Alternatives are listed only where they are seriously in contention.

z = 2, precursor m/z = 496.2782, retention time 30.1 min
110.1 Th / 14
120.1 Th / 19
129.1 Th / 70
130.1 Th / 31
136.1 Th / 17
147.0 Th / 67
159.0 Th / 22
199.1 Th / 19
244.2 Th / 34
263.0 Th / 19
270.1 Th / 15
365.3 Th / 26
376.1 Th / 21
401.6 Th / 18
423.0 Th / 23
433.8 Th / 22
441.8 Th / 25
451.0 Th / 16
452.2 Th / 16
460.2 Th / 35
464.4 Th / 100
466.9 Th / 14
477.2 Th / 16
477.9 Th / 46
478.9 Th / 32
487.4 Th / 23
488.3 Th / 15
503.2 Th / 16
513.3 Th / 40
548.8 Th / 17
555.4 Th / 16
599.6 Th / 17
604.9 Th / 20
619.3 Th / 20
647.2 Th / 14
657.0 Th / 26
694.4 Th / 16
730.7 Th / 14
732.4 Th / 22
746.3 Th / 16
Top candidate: M[Oxidation]DLKDLLK (90%) or DM[Oxidation]ILDKIK (10%)
Molecular formula: C43H78N10O14S
Calculated monoisotopic mass: 990.5420 Da
Precursor mass error: -0.1 ppm
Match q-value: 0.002
Taxon: Ruminiclostridium cellulolyticum
Neutral mass: 990.542 Da
Explained peaks (best match):
147.0 → y1
365.3 → y6++
263.0 → b2
376.1 → b3
619.3 → b5
732.4 → b6
129.1 → y1-H2O
120.1 → a1
487.4 → precursor-H2O++

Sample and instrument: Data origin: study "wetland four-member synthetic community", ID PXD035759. Conditions of this sample: organism: Ruminiclostridium cellulolyticum + Desulfovibrio vulgaris + Methanospirillum hungatei + Methanosaeta concilii; strain: H10 + Hildenborough + JF-1 + GP6; material: cells (quad-culture cell pellet); medium: modified VM medium with 10 g/L cellulose. Protease for the digest: trypsin. The instrument in this experiment was LTQ Orbitrap Elite; ions were fragmented by HCD. MS2 resolution: low (0.5 m/z tolerance).